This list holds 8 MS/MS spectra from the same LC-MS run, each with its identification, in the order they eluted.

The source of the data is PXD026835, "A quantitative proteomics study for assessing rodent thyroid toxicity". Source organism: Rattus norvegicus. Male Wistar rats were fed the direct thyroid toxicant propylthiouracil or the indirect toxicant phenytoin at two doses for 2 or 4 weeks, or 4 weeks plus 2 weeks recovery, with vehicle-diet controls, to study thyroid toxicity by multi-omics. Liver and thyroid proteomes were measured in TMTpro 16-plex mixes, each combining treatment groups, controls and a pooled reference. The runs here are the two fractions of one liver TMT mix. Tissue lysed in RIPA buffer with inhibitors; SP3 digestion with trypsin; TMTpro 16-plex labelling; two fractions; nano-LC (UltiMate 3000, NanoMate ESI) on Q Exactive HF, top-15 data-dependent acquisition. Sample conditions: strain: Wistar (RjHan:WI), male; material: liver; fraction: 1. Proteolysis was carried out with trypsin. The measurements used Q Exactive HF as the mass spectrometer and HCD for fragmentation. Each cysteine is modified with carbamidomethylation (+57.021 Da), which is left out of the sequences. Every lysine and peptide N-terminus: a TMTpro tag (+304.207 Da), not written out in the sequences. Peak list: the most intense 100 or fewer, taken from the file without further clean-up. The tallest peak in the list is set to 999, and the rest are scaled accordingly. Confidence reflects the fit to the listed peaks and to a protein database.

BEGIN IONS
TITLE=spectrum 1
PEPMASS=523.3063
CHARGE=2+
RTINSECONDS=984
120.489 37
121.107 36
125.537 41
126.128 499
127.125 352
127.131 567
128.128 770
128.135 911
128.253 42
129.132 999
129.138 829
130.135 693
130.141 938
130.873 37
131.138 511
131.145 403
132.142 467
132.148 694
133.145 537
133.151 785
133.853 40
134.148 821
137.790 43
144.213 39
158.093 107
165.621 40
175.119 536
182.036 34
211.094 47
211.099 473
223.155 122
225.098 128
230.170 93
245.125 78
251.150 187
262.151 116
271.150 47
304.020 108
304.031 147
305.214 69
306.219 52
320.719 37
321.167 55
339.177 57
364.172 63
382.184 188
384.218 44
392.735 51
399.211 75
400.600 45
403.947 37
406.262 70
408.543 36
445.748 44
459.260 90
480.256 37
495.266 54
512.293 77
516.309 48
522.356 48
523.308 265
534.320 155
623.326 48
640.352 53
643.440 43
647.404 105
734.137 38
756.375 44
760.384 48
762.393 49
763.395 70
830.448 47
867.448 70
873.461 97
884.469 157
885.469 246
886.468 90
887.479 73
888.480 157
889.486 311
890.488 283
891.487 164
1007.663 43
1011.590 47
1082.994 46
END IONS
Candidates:
  TGALHSR (0.98)
Theoretical neutral mass: 1044.6001 Da
Peak assignments: y1 175.119 | y2 262.151 | y3 399.211 | y4 512.293 | y6 640.352 | b1 406.262 | b3 534.320 | b4 647.404 | b5(2+) 392.735 | y1-NH3 158.093 | y2-NH3 245.125 | y3-NH3 382.184 | y4-NH3 495.266 | y6-NH3 623.326 | b3-H2O 516.309 | precursor(2+) 523.308 | whole tag 305.214 | tag reporter 126.128 | tag reporter 127.125 | tag reporter 127.131 | tag reporter 128.128 | tag reporter 128.135 | tag reporter 129.132 | tag reporter 129.138 | tag reporter 130.135 | tag reporter 130.141 | tag reporter 131.138 | tag reporter 131.145 | tag reporter 132.142 | tag reporter 132.148 | tag reporter 133.145 | tag reporter 133.151 | tag reporter 134.148

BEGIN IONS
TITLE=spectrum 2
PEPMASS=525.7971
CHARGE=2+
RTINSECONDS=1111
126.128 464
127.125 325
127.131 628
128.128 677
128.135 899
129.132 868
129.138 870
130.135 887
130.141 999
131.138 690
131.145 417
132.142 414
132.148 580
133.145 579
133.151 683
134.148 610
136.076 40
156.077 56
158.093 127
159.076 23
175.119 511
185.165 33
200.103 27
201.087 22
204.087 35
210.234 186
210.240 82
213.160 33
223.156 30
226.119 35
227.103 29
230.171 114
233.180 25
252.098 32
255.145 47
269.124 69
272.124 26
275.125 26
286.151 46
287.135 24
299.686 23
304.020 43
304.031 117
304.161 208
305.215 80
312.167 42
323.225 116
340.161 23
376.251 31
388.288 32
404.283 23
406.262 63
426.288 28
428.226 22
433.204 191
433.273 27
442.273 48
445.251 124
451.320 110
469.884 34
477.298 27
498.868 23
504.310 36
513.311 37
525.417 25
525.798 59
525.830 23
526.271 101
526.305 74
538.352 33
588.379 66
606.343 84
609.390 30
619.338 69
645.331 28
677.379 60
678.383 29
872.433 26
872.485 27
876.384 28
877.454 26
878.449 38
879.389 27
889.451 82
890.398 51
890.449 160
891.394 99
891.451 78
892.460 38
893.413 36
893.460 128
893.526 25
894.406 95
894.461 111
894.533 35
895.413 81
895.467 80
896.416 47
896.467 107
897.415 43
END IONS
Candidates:
  TAEAAAGR (0.95)
Theoretical neutral mass: 1049.5790 Da
Peak assignments: y1 175.119 | y5 445.251 | y7 645.331 | b1 406.262 | b2 477.298 | b3 606.343 | b4 677.379 | y1-NH3 158.093 | y3-NH3 286.151 | y5-NH3 428.226 | precursor(2+) 525.798 | internal AAG 200.103 | internal AEA 272.124 | whole tag 305.215 | tag reporter 126.128 | tag reporter 127.125 | tag reporter 127.131 | tag reporter 128.128 | tag reporter 128.135 | tag reporter 129.132 | tag reporter 129.138 | tag reporter 130.135 | tag reporter 130.141 | tag reporter 131.138 | tag reporter 131.145 | tag reporter 132.142 | tag reporter 132.148 | tag reporter 133.145 | tag reporter 133.151 | tag reporter 134.148 | b4 isotope 678.383

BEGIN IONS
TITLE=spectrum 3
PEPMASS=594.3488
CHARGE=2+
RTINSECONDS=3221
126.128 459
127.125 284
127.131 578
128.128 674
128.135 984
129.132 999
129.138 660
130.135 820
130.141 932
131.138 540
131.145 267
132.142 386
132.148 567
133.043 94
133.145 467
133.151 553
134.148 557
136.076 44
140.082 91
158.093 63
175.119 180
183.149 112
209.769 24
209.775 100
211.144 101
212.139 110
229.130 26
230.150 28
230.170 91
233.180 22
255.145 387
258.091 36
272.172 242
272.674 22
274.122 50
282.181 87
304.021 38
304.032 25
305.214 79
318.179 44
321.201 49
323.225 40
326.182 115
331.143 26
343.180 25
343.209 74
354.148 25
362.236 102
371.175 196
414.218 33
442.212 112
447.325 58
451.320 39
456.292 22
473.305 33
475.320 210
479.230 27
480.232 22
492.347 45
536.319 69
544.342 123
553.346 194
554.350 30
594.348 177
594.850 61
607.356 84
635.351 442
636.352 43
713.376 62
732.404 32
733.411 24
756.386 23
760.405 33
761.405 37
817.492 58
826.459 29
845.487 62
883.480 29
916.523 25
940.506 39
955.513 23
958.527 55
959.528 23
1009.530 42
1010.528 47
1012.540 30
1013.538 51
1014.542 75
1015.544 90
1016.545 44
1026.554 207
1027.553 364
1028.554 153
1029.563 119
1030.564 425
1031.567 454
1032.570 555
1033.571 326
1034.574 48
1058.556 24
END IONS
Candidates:
  GLCPLAPR (0.99)
Theoretical neutral mass: 1186.6817 Da
Peak assignments: y1 175.119 | y2 272.172 | y3 343.209 | y4 456.292 | y5 553.346 | y6 713.376 | y7 826.459 | b1 362.236 | b2 475.320 | b3 635.351 | b4 732.404 | b5 845.487 | b6 916.523 | y1-NH3 158.093 | y2-NH3 255.145 | y3-NH3 326.182 | y5-NH3 536.319 | a2 447.325 | a3 607.356 | a5 817.492 | precursor(2+) 594.348 | internal PLA 282.181 | internal LCP 371.175 | internal CPLA 442.212 | imm C(cam) 133.043 | whole tag 305.214 | tag reporter 126.128 | tag reporter 127.125 | tag reporter 127.131 | tag reporter 128.128 | tag reporter 128.135 | tag reporter 129.132 | tag reporter 129.138 | tag reporter 130.135 | tag reporter 130.141 | tag reporter 131.138 | tag reporter 131.145 | tag reporter 132.142 | tag reporter 132.148 | tag reporter 133.145 | tag reporter 133.151 | tag reporter 134.148 | y5 isotope 554.350 | precursor(2+) isotope 594.850 | b3 isotope 636.352 | b4 isotope 733.411

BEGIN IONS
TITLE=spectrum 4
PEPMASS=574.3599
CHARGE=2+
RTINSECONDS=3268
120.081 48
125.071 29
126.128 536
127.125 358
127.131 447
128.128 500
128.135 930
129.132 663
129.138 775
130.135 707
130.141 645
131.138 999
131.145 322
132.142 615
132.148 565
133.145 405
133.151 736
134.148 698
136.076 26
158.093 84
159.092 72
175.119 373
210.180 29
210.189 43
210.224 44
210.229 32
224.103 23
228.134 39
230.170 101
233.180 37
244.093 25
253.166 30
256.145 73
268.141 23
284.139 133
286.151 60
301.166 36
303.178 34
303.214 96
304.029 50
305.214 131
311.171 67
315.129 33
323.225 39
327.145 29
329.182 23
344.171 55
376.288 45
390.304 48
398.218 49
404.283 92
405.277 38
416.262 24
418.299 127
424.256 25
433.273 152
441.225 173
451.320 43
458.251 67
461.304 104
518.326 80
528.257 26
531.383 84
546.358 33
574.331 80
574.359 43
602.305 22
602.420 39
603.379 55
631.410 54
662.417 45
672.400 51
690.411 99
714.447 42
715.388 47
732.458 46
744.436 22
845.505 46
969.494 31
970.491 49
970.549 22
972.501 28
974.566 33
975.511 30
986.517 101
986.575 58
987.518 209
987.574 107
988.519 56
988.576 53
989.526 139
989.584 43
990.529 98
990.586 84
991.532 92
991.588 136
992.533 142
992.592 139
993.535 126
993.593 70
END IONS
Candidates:
  VNLTIQR (0.98)
Theoretical neutral mass: 1146.7045 Da
Peak assignments: y1 175.119 | y2 303.178 | y3 416.262 | y6 744.436 | b1 404.283 | b2 518.326 | b3 631.410 | b4 732.458 | y1-NH3 158.093 | y2-NH3 286.151 | b4-H2O 714.447 | a1 376.288 | precursor(2+) 574.359 | whole tag 305.214 | tag reporter 126.128 | tag reporter 127.125 | tag reporter 127.131 | tag reporter 128.128 | tag reporter 128.135 | tag reporter 129.132 | tag reporter 129.138 | tag reporter 130.135 | tag reporter 130.141 | tag reporter 131.138 | tag reporter 131.145 | tag reporter 132.142 | tag reporter 132.148 | tag reporter 133.145 | tag reporter 133.151 | tag reporter 134.148

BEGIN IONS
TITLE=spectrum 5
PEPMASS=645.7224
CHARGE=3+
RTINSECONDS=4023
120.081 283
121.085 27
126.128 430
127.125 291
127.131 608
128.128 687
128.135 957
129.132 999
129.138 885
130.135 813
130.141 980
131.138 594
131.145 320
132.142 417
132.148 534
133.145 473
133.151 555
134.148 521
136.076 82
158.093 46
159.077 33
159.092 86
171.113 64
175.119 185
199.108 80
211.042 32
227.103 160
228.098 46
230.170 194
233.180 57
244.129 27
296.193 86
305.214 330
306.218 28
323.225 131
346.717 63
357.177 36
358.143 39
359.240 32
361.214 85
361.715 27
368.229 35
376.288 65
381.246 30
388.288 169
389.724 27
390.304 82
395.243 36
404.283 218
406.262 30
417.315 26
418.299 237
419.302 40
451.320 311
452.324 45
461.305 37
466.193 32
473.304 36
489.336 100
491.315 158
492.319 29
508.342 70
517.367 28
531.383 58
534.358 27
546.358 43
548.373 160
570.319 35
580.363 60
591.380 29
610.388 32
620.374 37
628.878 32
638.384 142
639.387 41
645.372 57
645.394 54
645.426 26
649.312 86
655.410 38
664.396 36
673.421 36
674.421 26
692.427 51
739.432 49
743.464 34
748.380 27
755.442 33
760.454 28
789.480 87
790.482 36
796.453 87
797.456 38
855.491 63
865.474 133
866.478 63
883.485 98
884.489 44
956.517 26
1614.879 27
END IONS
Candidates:
  KLENSPLGEALR (0.90)
Theoretical neutral mass: 1934.1446 Da
Peak assignments: y1 175.119 | y3 359.240 | y7 755.442 | y9 956.517 | y1-NH3 158.093 | whole tag 305.214 | tag reporter 126.128 | tag reporter 127.125 | tag reporter 127.131 | tag reporter 128.128 | tag reporter 128.135 | tag reporter 129.132 | tag reporter 129.138 | tag reporter 130.135 | tag reporter 130.141 | tag reporter 131.138 | tag reporter 131.145 | tag reporter 132.142 | tag reporter 132.148 | tag reporter 133.145 | tag reporter 133.151 | tag reporter 134.148 | whole tag isotope 306.218

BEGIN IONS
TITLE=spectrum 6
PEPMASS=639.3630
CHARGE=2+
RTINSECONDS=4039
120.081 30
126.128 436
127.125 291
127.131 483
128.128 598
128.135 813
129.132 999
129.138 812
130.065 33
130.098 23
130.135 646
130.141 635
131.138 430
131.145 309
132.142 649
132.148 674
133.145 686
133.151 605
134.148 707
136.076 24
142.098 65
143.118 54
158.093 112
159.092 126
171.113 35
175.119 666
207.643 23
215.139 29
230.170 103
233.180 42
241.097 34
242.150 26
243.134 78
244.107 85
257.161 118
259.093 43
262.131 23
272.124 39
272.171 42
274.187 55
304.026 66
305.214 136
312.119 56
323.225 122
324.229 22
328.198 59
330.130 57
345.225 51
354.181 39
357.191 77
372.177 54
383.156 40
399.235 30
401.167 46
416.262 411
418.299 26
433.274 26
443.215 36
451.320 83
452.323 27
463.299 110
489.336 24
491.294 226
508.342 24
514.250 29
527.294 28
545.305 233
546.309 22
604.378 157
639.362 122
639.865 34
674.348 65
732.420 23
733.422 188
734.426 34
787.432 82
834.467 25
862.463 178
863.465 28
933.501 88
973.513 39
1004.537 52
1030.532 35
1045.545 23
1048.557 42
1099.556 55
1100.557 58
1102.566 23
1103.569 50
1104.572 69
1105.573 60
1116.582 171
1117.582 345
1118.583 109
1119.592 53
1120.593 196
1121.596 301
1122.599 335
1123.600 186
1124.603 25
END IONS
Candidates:
  WIEEAAVR (0.99)
Theoretical neutral mass: 1276.7100 Da
Peak assignments: y1 175.119 | y2 274.187 | y3 345.225 | y4 416.262 | y5 545.305 | y6 674.348 | y7 787.432 | b1 491.294 | b2 604.378 | b3 733.422 | b4 862.463 | b5 933.501 | b6 1004.537 | y1-NH3 158.093 | y2-NH3 257.161 | y3-NH3 328.198 | y4-NH3 399.235 | y5-H2O 527.294 | a1 463.299 | a4 834.467 | precursor(2+) 639.362 | internal AV-CO 143.118 | internal AV 171.113 | internal IE-CO 215.139 | internal AAV 242.150 | internal IE 243.134 | internal EE 259.093 | internal EAA 272.124 | internal EEA-H2O 312.119 | internal EEA 330.130 | internal IEE 372.177 | internal EEAA 401.167 | internal IEEA 443.215 | imm W 159.092 | whole tag 305.214 | tag reporter 126.128 | tag reporter 127.125 | tag reporter 127.131 | tag reporter 128.128 | tag reporter 128.135 | tag reporter 129.132 | tag reporter 129.138 | tag reporter 130.135 | tag reporter 130.141 | tag reporter 131.138 | tag reporter 131.145 | tag reporter 132.142 | tag reporter 132.148 | tag reporter 133.145 | tag reporter 133.151 | tag reporter 134.148 | y5 isotope 546.309 | precursor(2+) isotope 639.865 | b3 isotope 734.426 | b4 isotope 863.465

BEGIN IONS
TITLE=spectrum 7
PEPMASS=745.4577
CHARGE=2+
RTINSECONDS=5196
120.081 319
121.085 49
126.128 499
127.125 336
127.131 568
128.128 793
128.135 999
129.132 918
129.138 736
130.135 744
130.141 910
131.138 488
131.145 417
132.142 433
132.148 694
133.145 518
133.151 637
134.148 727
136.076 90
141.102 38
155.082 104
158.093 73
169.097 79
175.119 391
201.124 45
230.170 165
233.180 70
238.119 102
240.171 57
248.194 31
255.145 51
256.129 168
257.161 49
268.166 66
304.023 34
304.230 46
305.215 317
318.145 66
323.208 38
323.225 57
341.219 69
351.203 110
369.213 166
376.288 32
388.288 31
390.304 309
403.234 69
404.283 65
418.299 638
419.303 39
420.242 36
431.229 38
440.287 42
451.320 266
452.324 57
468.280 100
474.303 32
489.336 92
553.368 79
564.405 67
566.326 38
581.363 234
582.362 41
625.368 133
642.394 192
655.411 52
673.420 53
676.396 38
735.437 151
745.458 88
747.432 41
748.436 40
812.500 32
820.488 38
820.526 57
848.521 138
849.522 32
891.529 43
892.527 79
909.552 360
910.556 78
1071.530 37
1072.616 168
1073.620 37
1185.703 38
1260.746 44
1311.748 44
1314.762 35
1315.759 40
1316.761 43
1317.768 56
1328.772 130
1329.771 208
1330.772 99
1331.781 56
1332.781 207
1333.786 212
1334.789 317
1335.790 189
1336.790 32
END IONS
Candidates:
  LYPGIPASLVR (0.99)
Theoretical neutral mass: 1488.8989 Da
Peak assignments: y1 175.119 | y4 474.303 | y6 642.394 | y8 812.500 | y9 909.552 | y10 1072.616 | b1 418.299 | b2 581.363 | b4 735.437 | b5 848.521 | y1-NH3 158.093 | y2-NH3 257.161 | y6-NH3 625.368 | y9-NH3 892.527 | a1 390.304 | a2 553.368 | a5 820.526 | precursor(2+) 745.458 | internal PAS-H2O 238.119 | internal PAS 256.129 | internal PGI 268.166 | internal YPG 318.145 | internal IPAS 369.213 | internal YPGI 431.229 | internal PASLV 468.280 | imm Y 136.076 | whole tag 305.215 | tag reporter 126.128 | tag reporter 127.125 | tag reporter 127.131 | tag reporter 128.128 | tag reporter 128.135 | tag reporter 129.132 | tag reporter 129.138 | tag reporter 130.135 | tag reporter 130.141 | tag reporter 131.138 | tag reporter 131.145 | tag reporter 132.142 | tag reporter 132.148 | tag reporter 133.145 | tag reporter 133.151 | tag reporter 134.148 | b1 isotope 419.303 | b2 isotope 582.362 | b5 isotope 849.522 | y9 isotope 910.556 | y10 isotope 1073.620

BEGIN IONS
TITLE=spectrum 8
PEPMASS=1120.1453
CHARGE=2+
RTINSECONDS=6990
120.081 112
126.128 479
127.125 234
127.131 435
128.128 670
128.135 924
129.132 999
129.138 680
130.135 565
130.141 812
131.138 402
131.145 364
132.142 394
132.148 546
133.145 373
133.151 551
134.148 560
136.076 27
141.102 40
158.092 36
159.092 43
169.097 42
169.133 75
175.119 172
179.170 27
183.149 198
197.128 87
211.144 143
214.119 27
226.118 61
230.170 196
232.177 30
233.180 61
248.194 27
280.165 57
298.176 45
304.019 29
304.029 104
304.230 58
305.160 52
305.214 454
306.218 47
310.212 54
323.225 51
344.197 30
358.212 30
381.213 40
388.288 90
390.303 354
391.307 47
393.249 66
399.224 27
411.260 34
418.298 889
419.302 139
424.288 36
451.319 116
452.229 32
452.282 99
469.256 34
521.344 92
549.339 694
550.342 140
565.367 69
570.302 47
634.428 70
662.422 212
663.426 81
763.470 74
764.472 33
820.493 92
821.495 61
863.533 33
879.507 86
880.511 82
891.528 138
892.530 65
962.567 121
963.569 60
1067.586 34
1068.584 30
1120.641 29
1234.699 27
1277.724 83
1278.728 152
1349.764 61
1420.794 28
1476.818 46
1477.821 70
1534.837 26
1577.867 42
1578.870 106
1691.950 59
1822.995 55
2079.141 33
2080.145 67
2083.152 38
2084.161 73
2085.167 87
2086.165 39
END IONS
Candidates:
  LMITGAAPISTPVLTFFR (0.99)
Theoretical neutral mass: 2238.2771 Da
Peak assignments: y1 175.119 | y3 469.256 | y4 570.302 | y7 879.507 | y9 1067.586 | y11 1277.724 | y14 1476.818 | y15 1577.867 | b1 418.298 | b2 549.339 | b3 662.422 | b4 763.470 | b5 820.493 | b6 891.528 | b7 962.567 | y1-NH3 158.092 | y2-NH3 305.160 | y3-NH3 452.229 | a1 390.303 | a2 521.344 | a3 634.428 | a6 863.533 | internal AP-CO 141.102 | internal AP 169.097 | internal PV-CO 169.133 | internal PI-CO 183.149 | internal PV 197.128 | internal PI 211.144 | internal PIS-H2O 280.165 | internal PIS 298.176 | internal PVL 310.212 | internal PIST 399.224 | internal TPVL 411.260 | imm F 120.081 | whole tag 305.214 | tag reporter 126.128 | tag reporter 127.125 | tag reporter 127.131 | tag reporter 128.128 | tag reporter 128.135 | tag reporter 129.132 | tag reporter 129.138 | tag reporter 130.135 | tag reporter 130.141 | tag reporter 131.138 | tag reporter 131.145 | tag reporter 132.142 | tag reporter 132.148 | tag reporter 133.145 | tag reporter 133.151 | tag reporter 134.148 | whole tag isotope 306.218 | a1 isotope 391.307 | b1 isotope 419.302 | b2 isotope 550.342 | b3 isotope 663.426 | b4 isotope 764.472 | b5 isotope 821.495 | y7 isotope 880.511 | b6 isotope 892.530 | b7 isotope 963.569 | y9 isotope 1068.584 | y14 isotope 1477.821